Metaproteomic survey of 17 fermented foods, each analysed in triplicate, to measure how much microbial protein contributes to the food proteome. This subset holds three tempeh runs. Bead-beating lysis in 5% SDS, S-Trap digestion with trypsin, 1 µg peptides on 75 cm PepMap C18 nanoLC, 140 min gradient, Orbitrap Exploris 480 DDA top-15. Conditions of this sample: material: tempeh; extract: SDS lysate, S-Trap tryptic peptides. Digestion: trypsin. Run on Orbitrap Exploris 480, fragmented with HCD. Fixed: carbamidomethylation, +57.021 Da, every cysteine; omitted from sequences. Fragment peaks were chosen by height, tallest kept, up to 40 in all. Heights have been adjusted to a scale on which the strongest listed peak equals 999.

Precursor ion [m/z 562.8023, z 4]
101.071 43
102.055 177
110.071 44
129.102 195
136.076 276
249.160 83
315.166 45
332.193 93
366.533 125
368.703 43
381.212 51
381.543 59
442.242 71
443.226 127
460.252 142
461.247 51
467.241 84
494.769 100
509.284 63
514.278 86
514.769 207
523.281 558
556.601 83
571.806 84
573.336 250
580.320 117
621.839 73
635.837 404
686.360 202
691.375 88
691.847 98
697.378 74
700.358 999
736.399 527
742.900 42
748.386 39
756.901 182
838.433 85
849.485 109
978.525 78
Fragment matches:
* 332.19 = y3 +QGK
* 460.25 = y4 +Q
* 573.34 = y5 +I
* 736.40 = y6 +Y
* 368.70 = y6 2+
* 849.49 = y7 +I
* 978.53 = y8 +E
* 494.77 = b8 2+
* 523.28 = b9 2+ +G
* 571.81 = b10 2+ +P
* 381.54 = b10 3+
* 635.84 = b11 2+ +Q
* 700.36 = b12 2+ +E
* 467.24 = b12 3+
* 756.90 = b13 2+ +I
* 838.43 = b14 2+ +Y
* 129.10 = y1-H2O
* 315.17 = y3-NH3
* 442.24 = y4-H2O
* 443.23 = y4-NH3
* 514.28 = b9-H2O 2+
* 514.77 = b9-NH3 2+
* 691.85 = b12-NH3 2+
* 748.39 = b13-NH3 2+
* 101.07 = Imm-Q
* 102.06 = Imm-E
* 136.08 = Imm-Y
Proposed peptide: LRRPSYTNGPQEIYIQQGK
Certainty: 0.99
Competing matches: none in contention
Mods: none; Calculated mass: 2247.1760 Da; Intensity explained: 82%; Bonds covered: 9 of 18; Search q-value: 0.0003; Neutral mass: 2247.180 Da